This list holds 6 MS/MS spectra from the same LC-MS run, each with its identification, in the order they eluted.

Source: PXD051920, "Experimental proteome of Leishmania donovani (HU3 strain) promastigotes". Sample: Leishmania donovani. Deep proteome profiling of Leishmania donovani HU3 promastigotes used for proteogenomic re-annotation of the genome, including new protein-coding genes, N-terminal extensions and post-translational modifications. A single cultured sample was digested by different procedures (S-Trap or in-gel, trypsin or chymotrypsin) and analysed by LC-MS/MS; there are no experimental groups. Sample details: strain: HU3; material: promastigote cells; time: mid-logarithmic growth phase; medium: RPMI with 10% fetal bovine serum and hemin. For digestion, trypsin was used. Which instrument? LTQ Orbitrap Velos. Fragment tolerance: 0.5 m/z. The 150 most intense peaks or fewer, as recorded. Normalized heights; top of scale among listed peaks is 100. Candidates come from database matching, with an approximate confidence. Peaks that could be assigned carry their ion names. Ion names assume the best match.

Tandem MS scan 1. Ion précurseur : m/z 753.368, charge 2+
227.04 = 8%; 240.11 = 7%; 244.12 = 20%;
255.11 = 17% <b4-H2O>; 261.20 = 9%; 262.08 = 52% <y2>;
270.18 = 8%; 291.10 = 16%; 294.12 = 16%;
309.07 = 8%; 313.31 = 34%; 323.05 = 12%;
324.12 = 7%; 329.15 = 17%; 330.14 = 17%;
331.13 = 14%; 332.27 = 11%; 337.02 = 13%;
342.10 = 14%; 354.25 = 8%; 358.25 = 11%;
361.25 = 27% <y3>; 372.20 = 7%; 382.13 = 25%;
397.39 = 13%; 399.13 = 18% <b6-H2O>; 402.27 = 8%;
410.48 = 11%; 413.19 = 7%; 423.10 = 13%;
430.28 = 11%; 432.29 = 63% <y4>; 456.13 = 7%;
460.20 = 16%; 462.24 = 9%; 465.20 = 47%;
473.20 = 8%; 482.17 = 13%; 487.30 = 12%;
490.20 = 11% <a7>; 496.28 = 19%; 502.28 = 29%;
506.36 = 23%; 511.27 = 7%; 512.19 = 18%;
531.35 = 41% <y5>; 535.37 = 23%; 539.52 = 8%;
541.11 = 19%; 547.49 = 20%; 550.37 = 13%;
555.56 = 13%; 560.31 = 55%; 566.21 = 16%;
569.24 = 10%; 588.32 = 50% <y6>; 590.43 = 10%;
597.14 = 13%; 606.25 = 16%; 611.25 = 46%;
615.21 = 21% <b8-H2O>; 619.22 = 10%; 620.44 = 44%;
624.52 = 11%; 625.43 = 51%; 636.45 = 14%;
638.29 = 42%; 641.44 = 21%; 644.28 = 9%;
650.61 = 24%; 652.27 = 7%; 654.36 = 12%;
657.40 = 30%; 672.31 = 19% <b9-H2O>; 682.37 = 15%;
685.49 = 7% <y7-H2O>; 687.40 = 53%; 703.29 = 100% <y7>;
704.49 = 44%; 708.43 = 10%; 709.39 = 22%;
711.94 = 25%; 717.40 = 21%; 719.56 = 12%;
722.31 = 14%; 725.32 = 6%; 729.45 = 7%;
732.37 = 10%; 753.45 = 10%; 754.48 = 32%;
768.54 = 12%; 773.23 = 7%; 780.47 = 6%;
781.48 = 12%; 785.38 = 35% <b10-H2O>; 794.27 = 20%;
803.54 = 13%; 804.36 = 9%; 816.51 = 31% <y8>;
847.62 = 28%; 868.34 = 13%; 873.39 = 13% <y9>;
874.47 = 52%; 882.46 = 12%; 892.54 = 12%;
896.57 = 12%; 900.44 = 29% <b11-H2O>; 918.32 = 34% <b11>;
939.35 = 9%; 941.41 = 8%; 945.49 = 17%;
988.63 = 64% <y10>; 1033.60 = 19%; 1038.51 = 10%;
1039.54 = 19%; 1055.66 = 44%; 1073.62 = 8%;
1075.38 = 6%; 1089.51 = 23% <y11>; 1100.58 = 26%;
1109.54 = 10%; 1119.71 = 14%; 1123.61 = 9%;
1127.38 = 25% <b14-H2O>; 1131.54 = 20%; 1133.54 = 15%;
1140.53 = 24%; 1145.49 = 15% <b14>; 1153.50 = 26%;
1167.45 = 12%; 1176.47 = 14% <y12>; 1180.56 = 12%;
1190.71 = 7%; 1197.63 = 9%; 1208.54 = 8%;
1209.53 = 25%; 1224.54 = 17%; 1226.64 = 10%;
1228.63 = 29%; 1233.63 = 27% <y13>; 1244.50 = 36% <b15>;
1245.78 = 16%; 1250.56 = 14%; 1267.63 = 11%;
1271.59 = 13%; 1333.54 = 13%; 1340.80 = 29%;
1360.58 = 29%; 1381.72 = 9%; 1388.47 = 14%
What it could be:
1. GASGGSTDGIDGVAVSR, 99%
Precursor neutral mass: 1504.721 Da

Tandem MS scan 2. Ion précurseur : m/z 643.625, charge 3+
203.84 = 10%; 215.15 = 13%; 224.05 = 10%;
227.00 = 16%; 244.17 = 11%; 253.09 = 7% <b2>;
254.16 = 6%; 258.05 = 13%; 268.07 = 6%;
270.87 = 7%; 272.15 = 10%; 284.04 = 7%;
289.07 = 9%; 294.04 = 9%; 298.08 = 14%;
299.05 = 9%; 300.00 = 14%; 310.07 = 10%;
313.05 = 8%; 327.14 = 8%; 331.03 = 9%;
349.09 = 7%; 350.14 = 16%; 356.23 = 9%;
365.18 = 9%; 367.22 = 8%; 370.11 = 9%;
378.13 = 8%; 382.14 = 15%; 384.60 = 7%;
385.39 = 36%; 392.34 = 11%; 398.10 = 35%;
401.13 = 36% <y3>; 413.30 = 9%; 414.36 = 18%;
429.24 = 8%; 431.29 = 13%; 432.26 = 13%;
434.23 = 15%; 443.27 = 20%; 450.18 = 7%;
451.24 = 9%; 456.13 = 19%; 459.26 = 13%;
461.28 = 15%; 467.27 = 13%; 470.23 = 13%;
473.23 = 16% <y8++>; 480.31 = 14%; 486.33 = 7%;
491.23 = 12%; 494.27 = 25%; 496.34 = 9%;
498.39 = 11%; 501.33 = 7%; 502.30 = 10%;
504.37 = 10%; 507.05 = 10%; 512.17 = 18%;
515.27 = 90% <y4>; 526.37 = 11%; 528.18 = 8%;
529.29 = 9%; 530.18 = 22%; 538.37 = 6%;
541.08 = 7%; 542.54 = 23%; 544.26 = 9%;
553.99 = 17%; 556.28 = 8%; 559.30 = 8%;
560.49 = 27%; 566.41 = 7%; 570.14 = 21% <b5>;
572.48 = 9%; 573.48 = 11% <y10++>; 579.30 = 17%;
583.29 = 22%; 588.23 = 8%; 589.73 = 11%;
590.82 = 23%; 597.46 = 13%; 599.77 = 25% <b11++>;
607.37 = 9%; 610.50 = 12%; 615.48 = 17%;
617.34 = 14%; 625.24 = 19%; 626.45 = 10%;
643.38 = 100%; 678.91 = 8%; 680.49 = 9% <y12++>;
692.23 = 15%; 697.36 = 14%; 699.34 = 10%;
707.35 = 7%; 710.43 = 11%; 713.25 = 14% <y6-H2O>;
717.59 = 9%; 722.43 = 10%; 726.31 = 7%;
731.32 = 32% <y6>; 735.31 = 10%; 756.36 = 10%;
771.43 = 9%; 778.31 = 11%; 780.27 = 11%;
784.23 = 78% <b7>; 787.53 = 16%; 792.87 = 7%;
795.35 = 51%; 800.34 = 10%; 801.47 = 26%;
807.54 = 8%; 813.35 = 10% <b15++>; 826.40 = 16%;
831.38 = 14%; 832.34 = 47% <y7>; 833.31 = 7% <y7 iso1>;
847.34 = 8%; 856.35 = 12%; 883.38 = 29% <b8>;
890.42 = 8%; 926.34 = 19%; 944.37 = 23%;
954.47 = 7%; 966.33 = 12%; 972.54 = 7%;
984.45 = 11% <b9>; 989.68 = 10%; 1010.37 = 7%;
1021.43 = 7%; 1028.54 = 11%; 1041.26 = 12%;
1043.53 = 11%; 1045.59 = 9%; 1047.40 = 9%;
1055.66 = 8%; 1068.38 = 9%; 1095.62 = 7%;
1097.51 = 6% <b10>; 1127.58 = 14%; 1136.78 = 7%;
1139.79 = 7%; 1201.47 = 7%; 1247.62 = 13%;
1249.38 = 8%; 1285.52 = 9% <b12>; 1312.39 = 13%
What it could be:
1. HDDDSDVVTLTSENPER, 99%
Source protein: DNA sliding clamp PCNA (PCNA, C9D8Q5) | Protein positions: 92-108 | Species: Leishmania donovani | Precursor neutral mass: 1927.853 Da

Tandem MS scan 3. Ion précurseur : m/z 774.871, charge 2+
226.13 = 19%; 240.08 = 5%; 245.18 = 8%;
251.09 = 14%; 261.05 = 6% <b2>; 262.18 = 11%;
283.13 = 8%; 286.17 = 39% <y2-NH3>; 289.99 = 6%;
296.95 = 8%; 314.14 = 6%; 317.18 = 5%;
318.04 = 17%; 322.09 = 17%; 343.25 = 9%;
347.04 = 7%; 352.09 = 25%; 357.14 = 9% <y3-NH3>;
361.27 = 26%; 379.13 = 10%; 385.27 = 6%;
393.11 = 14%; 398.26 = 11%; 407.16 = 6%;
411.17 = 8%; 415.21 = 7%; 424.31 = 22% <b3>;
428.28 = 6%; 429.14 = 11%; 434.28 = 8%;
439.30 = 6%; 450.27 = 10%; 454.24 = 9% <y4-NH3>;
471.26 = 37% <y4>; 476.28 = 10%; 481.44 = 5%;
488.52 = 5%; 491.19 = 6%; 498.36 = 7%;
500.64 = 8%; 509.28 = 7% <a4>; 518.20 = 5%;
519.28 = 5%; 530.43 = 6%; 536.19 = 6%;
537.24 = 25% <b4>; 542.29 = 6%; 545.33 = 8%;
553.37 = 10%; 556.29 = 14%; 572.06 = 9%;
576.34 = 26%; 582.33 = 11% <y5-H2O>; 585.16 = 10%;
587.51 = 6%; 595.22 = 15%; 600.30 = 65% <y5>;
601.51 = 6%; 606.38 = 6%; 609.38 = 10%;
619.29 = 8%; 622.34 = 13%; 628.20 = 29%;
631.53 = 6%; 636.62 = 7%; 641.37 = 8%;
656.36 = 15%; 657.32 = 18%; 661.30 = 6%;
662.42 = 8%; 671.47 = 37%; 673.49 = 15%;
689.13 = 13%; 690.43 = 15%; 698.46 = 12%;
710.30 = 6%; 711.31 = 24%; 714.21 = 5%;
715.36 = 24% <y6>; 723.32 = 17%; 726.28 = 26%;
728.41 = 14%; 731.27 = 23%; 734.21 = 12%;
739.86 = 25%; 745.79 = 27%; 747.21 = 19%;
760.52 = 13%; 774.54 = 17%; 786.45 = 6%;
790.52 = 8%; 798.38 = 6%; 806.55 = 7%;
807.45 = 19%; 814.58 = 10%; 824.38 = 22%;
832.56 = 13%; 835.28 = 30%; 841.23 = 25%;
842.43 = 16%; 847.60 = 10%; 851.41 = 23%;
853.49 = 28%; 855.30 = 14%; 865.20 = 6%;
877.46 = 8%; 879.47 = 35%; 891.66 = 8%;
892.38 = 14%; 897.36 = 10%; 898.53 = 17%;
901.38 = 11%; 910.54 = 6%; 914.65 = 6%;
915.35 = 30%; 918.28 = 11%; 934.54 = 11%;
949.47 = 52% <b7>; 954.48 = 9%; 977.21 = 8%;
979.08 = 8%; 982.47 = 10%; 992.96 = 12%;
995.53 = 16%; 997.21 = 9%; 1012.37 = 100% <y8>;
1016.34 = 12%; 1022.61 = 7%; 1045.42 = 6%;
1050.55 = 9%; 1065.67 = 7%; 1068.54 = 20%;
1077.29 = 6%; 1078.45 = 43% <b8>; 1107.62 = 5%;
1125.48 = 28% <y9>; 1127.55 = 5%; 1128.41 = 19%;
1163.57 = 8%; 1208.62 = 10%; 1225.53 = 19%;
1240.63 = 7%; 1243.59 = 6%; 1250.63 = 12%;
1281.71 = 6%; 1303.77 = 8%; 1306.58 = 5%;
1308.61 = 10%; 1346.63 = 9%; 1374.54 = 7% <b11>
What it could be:
1. LFYIC(+57.02)HDEPAQR, 90%
Precursor neutral mass: 1547.727 Da

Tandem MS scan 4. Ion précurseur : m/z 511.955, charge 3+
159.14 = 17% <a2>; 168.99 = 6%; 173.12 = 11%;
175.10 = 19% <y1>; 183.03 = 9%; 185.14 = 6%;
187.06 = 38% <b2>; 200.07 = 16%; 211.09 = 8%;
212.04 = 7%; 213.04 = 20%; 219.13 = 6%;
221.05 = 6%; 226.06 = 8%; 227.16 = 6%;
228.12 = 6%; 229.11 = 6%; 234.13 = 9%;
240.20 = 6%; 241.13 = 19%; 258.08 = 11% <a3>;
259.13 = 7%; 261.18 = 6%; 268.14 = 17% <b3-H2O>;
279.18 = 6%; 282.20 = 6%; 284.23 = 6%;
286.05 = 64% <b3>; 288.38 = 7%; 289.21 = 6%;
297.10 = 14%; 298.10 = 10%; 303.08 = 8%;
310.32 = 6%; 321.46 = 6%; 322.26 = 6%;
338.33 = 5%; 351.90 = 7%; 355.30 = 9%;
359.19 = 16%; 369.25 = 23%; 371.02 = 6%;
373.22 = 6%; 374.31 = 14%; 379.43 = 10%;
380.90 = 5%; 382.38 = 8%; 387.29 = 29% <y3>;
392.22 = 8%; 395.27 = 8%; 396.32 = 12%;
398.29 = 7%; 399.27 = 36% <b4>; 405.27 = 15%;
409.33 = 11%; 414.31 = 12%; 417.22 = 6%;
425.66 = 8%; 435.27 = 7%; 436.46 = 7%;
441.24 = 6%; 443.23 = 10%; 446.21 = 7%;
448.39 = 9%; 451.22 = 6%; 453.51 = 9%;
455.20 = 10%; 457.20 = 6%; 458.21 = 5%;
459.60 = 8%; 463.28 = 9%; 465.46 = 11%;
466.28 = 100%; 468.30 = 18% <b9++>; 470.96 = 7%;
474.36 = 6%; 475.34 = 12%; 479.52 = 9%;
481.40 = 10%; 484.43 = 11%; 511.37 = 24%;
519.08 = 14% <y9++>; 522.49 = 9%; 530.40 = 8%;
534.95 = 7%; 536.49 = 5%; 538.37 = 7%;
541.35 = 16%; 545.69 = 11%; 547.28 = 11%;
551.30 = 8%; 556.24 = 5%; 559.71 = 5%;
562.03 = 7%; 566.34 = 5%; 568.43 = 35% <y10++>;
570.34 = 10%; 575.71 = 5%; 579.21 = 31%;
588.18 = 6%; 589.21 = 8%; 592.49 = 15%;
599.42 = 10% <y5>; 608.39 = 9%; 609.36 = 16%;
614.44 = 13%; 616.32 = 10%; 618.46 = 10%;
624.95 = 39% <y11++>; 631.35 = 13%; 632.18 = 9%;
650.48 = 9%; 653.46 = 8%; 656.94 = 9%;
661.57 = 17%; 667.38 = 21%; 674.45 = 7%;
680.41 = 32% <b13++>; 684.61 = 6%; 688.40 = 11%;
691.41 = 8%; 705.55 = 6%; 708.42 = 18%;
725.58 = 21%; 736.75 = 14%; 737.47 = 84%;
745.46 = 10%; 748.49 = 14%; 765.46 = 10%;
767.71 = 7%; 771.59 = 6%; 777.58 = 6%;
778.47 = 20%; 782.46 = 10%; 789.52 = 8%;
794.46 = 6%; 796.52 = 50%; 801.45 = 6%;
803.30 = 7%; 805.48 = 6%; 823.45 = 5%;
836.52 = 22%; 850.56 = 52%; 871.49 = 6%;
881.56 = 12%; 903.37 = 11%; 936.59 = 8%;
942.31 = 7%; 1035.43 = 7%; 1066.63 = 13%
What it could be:
1. DAVLVATQHVIPDR, 99%
Source protein: Proteasome subunit alpha type (Pa, Q9UAB4) | Protein positions: 43-56 | Species: Leishmania donovani | Precursor neutral mass: 1532.843 Da

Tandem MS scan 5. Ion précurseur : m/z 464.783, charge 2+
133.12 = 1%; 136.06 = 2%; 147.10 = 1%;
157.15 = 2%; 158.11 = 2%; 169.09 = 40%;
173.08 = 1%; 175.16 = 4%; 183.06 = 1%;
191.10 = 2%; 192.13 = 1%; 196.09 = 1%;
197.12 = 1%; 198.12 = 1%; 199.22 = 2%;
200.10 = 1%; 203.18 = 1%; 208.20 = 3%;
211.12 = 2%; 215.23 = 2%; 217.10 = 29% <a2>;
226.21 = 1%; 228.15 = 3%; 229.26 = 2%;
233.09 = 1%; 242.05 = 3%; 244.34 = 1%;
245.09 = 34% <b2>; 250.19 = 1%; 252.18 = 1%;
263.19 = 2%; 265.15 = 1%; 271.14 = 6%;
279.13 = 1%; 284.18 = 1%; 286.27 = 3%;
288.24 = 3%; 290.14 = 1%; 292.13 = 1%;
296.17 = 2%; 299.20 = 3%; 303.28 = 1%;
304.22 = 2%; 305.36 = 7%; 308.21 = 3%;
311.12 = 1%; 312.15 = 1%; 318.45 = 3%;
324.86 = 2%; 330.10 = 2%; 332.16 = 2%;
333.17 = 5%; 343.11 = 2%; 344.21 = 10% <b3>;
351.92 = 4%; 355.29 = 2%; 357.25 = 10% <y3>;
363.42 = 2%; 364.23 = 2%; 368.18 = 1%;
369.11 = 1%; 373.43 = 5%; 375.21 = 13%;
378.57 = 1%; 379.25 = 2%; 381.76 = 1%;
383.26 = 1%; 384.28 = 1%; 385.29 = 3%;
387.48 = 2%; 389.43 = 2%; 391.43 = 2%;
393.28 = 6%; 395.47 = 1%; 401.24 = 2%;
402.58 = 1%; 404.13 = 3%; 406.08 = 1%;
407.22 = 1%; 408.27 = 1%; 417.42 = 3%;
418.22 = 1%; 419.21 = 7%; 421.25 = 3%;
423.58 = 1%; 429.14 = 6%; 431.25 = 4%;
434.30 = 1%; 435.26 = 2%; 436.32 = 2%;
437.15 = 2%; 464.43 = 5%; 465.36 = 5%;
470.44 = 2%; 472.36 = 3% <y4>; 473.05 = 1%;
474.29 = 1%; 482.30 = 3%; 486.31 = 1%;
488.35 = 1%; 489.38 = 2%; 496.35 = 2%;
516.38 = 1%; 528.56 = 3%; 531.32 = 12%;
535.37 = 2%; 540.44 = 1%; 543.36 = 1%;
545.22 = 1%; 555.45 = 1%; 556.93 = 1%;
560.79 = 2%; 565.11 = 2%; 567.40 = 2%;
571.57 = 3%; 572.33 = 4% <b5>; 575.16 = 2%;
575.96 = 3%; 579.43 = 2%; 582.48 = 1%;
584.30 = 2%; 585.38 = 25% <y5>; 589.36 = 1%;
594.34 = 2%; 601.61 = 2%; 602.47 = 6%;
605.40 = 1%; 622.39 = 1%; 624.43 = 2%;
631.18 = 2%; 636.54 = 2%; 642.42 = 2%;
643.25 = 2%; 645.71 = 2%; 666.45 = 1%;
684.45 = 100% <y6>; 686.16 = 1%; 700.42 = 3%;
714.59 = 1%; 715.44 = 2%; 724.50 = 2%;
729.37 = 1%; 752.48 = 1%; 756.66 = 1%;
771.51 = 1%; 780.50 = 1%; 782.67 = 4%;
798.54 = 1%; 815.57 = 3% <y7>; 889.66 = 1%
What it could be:
1. LMVIDPIK, 99%
Precursor neutral mass: 927.551 Da

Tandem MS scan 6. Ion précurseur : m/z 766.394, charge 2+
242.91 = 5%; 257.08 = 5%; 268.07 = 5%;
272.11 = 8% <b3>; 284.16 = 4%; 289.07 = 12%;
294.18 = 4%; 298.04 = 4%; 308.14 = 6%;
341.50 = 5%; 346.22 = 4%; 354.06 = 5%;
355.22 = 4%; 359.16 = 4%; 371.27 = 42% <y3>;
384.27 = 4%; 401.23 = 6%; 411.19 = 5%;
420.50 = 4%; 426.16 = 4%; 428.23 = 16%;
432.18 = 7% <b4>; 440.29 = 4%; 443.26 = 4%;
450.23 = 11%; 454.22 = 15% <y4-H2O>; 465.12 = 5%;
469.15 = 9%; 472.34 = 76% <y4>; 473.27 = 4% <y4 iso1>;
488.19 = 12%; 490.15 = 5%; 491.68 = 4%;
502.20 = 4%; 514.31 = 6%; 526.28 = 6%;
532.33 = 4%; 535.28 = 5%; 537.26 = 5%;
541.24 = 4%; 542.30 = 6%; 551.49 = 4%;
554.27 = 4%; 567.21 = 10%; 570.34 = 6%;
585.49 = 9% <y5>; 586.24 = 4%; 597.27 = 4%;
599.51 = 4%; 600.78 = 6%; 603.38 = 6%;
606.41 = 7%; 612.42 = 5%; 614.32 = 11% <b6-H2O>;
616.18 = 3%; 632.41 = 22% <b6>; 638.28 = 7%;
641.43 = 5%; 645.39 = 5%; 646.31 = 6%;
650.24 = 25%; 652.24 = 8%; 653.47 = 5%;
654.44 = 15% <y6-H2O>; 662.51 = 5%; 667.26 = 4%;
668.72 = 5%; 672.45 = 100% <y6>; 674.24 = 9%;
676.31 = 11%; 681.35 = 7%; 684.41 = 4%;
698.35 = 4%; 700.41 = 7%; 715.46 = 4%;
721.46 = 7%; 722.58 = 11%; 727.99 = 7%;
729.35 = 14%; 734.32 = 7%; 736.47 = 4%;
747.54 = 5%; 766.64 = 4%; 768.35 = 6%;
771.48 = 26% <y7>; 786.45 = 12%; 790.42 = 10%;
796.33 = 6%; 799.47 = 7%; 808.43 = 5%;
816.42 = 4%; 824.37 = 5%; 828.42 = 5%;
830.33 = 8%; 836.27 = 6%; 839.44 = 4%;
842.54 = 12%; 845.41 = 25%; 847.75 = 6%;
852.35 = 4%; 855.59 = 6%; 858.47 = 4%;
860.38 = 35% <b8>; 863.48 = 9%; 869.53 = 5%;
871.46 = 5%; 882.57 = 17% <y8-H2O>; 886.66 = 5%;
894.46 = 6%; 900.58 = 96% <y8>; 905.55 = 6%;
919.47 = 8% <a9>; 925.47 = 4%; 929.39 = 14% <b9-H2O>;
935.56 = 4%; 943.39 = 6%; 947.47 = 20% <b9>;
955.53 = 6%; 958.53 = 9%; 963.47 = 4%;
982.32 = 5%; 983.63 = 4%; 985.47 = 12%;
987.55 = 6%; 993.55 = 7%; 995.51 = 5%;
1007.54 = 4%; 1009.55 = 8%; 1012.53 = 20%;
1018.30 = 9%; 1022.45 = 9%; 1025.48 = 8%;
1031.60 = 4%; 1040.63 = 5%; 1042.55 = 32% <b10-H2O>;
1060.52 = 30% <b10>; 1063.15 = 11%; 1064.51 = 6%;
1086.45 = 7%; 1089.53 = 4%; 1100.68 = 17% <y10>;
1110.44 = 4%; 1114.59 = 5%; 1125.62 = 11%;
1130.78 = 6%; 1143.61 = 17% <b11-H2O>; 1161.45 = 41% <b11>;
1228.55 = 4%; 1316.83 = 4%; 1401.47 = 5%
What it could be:
1. DVGC(+57.02)SIEVSLTPVR, 99%
Precursor neutral mass: 1530.773 Da